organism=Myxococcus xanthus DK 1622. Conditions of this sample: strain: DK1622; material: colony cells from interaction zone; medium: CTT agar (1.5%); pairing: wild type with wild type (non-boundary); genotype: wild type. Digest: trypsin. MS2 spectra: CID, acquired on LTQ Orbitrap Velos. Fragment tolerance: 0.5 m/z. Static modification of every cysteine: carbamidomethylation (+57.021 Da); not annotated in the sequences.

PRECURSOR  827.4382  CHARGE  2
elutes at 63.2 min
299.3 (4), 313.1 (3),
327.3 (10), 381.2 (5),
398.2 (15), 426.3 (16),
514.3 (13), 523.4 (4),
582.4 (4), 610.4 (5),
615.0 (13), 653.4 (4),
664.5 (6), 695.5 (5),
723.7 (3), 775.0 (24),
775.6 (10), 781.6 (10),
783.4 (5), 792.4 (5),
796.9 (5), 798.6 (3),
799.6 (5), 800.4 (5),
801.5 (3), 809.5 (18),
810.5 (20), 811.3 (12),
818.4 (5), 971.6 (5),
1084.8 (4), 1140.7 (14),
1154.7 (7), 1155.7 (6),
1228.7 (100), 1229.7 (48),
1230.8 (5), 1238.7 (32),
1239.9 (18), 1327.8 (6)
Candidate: AALAVPCDLTQPQAAK
Confidence: high
Molecular formula: C71H120N20O23S; Monoisotopic mass: 1652.8556 Da; Precursor error: +3.8 ppm; Share of listed intensity explained: 53%; Cleavages seen: 6 of 15; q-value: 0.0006; Organism: Myxococcus xanthus; Measured neutral mass: 1652.862 Da; Order taken from the database: A1-A4, L9-Q11, P12-K16
What each peak is:
m/z 299.3: a4
m/z 327.3: b4
m/z 398.2: a5
m/z 426.3: b5
m/z 514.3: y5
m/z 523.4: b6
m/z 615.0: y11^2
m/z 664.5: y12^2
m/z 798.6: b8
m/z 971.6: y9
m/z 1140.7: b11
m/z 1228.7: y11
m/z 1229.7: y11 isotope
m/z 1327.8: y12